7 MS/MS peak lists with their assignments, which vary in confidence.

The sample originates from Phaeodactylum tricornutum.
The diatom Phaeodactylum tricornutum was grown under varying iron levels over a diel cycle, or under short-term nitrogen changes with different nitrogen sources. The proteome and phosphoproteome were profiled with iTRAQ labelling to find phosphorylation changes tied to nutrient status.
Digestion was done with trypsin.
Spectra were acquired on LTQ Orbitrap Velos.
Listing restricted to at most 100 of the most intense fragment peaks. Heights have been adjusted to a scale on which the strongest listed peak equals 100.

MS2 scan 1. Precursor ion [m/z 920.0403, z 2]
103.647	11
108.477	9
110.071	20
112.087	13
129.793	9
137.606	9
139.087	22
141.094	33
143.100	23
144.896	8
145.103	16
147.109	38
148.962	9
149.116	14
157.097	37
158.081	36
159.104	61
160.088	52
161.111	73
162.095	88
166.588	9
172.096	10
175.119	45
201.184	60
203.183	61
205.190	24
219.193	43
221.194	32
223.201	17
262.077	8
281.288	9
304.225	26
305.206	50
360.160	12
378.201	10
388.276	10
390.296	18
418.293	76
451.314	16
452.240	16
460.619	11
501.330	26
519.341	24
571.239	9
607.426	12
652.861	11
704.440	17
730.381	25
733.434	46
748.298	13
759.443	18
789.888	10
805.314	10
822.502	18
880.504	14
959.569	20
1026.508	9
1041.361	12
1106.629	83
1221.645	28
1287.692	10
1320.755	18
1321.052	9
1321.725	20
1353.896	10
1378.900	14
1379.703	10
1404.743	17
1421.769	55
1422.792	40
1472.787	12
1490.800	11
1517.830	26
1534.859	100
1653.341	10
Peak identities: 110.07 = immonium H, 112.09 = immonium R-17, 175.12 = y1, 390.30 = a1, 418.29 = b1, 501.33 = b2-18, 519.34 = b2, 704.44 = y3-17, 733.43 = b4, 822.50 = y4, 880.50 = b5, 959.57 = y5, 1106.63 = y6, 1221.65 = y7, 1404.74 = y9-17, 1421.77 = y9
Putative IDs:
* [iTRAQ8plex]-LTVDFHTNK[iTRAQ8plex]R (confidence 99%)
Monoisotopic mass: 1838.0624 Da | From protein: 40S ribosomal protein S17 (PTTT1_LOCUS51607, A0A8J9X8E5) | Residues the ladder does not order: T7-K9

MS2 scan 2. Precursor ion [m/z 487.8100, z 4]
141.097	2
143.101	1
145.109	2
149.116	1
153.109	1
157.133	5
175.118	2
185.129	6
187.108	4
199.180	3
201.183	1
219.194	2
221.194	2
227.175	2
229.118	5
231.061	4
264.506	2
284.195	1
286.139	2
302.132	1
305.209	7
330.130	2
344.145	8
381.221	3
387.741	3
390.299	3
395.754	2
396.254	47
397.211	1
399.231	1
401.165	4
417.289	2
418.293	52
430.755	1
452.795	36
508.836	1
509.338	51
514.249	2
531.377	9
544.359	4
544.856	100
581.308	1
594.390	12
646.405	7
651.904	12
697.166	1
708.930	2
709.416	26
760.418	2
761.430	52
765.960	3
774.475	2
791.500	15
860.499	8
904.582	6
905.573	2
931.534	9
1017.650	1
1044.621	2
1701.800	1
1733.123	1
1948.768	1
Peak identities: 157.13 = AI-28 internal, 175.12 = y1, 185.13 = AI internal, 199.18 = IL-28 internal, 227.18 = IL internal, 229.12 = ID internal, 231.06 = DD internal, 264.51 = y4(3+), 284.20 = VAI internal, 286.14 = DVA internal, 305.21 = whole tag, 330.13 = DDV internal, 344.15 = IDD internal, 387.74 = y4-17(2+), 390.30 = a1, 396.25 = y4(2+), 401.17 = DDVA internal, 418.29 = b1, 452.80 = y5(2+), 509.34 = y6(2+), 531.38 = b2, 544.86 = y7(2+), 594.39 = y8(2+), 646.41 = b3, 651.90 = y9(2+), 709.42 = y10(2+), 761.43 = b4, 765.96 = y11(2+), 774.48 = y4-17, 791.50 = y4, 860.50 = b5, 904.58 = y5, 931.53 = b6, 1044.62 = b7
Putative IDs:
* [iTRAQ8plex]-IIDDVAILPSK[iTRAQ8plex]R (confidence 99%)
Monoisotopic mass: 1947.1978 Da | From protein: 40S ribosomal protein S17 (PTTT1_LOCUS51607, A0A8J9X8E5) | Residues the ladder does not order: P9-K11

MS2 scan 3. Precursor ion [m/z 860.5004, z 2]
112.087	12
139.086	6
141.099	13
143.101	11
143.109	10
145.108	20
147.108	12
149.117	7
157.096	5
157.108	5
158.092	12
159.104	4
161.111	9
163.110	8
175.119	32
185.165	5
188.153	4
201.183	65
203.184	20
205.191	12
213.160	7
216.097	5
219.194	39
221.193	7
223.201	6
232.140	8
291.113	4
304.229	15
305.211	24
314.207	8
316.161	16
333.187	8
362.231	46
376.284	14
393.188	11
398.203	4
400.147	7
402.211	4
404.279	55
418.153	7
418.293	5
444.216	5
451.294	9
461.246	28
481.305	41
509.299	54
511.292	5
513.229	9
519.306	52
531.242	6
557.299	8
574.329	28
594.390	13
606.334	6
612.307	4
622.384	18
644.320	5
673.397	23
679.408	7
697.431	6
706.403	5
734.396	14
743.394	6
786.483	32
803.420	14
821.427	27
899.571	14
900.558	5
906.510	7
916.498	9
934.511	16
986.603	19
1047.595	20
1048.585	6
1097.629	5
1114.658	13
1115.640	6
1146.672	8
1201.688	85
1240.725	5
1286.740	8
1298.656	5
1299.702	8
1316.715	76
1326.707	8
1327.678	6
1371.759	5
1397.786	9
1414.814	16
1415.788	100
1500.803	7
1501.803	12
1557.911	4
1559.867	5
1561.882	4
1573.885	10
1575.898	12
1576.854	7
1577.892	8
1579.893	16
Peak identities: 112.09 = immonium R-17, 157.11 = y1-18, 158.09 = y1-17, 175.12 = y1, 185.17 = LV-28 internal, 213.16 = LV internal, 216.10 = SQ internal, 232.14 = y2, 305.21 = whole tag, 314.21 = SIL internal, 316.16 = y3-17, 333.19 = y3, 376.28 = a1, 404.28 = b1, 418.15 = DSQS internal, 444.22 = y5-17, 461.25 = y5, 519.31 = b2, 557.30 = y6-17, 574.33 = y6, 606.33 = b3, 673.40 = y7, 706.40 = a4, 734.40 = b4, 786.48 = y8, 803.42 = b5-18, 821.43 = b5, 899.57 = y9, 916.50 = b6-18, 934.51 = b6, 986.60 = y10, 1047.60 = b7, 1097.63 = y11-17, 1114.66 = y11, 1146.67 = b8, 1201.69 = y12, 1316.72 = y13
Putative IDs:
* [iTRAQ8plex]-VDSQSILVIGATGR (confidence 99%)
Monoisotopic mass: 1718.9834 Da | From protein: NAD(P)-binding domain-containing protein (PHATR_44077, B5Y5A0) | Residues the ladder does not order: G10-A11

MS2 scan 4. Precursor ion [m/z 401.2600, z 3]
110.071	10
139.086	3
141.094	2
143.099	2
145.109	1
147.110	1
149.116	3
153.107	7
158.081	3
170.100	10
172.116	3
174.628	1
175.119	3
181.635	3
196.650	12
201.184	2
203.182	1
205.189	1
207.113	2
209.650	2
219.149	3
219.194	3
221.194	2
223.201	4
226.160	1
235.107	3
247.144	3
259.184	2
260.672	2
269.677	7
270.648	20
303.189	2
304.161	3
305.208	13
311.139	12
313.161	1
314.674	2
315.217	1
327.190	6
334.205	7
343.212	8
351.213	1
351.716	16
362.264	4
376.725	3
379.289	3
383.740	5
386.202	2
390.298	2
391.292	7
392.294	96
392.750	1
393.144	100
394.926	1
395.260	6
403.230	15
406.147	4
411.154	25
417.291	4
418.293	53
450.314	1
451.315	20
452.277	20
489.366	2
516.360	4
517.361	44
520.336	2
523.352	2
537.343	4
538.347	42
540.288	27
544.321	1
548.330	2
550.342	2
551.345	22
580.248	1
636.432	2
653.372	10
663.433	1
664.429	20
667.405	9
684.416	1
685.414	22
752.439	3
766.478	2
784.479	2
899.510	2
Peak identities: 110.07 = immonium H, 175.12 = y1, 269.68 = y4(2+), 343.21 = y5(2+), 390.30 = a1, 392.75 = y6(2+), 395.26 = prec-18(3+), 418.29 = b1, 489.37 = a2, 517.36 = b2, 520.34 = y4-18, 538.35 = y4, 636.43 = a3, 664.43 = b3, 685.41 = y5, 784.48 = y6
Putative IDs:
* [iTRAQ8plex]-LVFLHLR (confidence 85%)
Monoisotopic mass: 1200.7650 Da | From protein: Uncharacterized protein (PTTT1_LOCUS41285, A0A8J9TJJ3) | Residues the ladder does not order: L4-L6

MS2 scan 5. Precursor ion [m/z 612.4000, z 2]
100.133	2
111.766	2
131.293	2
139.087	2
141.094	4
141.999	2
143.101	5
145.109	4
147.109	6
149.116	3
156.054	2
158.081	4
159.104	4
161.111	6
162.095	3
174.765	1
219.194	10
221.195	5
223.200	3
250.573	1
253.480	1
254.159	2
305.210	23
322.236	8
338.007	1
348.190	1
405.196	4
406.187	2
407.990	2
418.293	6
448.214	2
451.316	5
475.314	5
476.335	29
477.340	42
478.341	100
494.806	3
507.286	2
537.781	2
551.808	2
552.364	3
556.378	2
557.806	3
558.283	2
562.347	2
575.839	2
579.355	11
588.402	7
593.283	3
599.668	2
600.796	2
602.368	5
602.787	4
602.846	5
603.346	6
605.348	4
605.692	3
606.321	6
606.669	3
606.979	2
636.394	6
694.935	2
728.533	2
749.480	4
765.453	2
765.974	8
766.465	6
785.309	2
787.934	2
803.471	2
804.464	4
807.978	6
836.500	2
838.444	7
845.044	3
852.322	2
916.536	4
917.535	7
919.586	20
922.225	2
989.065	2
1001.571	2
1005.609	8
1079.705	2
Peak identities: 305.21 = whole tag, 451.32 = y1, 475.31 = b2, 562.35 = y3-17, 588.40 = b3, 636.39 = y4, 749.48 = y5
Putative IDs:
* [iTRAQ8plex]-GLLGGAK[iTRAQ8plex] (confidence 70%)

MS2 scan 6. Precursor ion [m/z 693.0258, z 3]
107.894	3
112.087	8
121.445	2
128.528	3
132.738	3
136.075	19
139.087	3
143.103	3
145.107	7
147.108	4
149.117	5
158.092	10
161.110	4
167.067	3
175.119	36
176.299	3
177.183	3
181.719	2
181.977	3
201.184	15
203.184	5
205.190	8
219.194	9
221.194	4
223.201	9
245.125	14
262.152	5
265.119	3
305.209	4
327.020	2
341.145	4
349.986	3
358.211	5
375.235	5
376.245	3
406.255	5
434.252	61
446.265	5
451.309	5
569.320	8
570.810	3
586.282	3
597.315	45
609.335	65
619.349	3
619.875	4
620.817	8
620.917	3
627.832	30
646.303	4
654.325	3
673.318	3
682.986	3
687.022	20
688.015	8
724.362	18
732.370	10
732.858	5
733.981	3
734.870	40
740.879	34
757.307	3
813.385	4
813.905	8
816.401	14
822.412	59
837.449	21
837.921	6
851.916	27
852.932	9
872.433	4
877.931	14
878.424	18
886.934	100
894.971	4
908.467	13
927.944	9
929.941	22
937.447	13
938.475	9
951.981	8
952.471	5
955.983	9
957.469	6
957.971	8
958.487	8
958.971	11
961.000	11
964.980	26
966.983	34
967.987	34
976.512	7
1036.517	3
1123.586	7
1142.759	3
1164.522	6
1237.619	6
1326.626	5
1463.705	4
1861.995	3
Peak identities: 112.09 = immonium R-17, 136.08 = immonium Y, 158.09 = y1-17, 175.12 = y1, 245.13 = y2-17, 262.15 = y2, 341.15 = PEN internal, 358.21 = y3-17, 375.24 = y3, 406.26 = a1, 434.25 = b1, 569.32 = a2, 570.81 = y9(2+), 597.32 = b2, 609.34 = y5, 620.82 = b7(2+), 627.83 = y10(2+), 687.02 = prec-18(3+), 724.36 = y6, 732.37 = y12-17(2+), 734.87 = b9(2+), 740.88 = y12(2+), 813.91 = y13-17(2+), 816.40 = b10(2+), 822.41 = y13(2+), 837.45 = y7, 851.92 = b11(2+), 908.47 = b12(2+), 937.45 = b5, 951.98 = b13(2+), 976.51 = y8-17, 1123.59 = y9-17, 1237.62 = y10-17
Putative IDs:
* [iTRAQ8plex]-EYPENFRLDYALSR (confidence 99%)
Monoisotopic mass: 2076.0583 Da | From protein: ferredoxin--NADP(+) reductase (PHATRDRAFT_23717, B7GCT8) | Residues the ladder does not order: P3-E4, F6-R7

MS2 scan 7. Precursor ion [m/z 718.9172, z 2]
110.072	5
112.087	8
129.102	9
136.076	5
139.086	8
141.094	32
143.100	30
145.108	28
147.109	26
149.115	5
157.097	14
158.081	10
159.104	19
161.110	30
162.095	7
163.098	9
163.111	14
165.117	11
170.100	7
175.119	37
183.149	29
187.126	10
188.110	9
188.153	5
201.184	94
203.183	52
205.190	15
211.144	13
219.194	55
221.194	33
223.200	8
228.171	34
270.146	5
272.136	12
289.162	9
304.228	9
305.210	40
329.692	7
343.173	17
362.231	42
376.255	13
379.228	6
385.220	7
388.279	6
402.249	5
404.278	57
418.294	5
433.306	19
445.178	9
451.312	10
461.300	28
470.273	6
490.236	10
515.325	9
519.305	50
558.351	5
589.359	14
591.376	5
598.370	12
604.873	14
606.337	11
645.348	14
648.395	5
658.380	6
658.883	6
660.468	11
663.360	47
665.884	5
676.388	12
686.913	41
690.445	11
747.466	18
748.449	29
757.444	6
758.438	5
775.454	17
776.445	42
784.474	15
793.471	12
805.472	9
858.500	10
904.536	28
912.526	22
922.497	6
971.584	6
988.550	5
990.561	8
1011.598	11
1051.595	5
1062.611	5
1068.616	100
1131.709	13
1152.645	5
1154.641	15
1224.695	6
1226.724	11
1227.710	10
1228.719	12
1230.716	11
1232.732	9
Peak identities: 112.09 = immonium R-17, 175.12 = y1, 272.14 = y2-17, 289.16 = y2, 305.21 = whole tag, 362.23 = b1, 385.22 = y3-17, 402.25 = y3, 433.31 = a2, 461.30 = b2, 515.33 = y4, 589.36 = b3, 645.35 = y5-17, 648.40 = a4, 658.38 = b4-18, 676.39 = b4, 686.91 = prec-64(2+), 747.47 = a5, 757.44 = b5-18, 758.44 = b5-17, 775.45 = b5, 858.50 = b6-64, 912.53 = y8-64, 922.50 = b6, 971.58 = b7-64
Putative IDs:
* [iTRAQ8plex]-GVQSVM[Oxidation]ILNR (confidence 90%)
Monoisotopic mass: 1435.8124 Da | From protein: Roadblock/LAMTOR2 domain-containing protein (PTTT1_LOCUS8376, A0A8J9X1Y5) | Residues the ladder does not order: none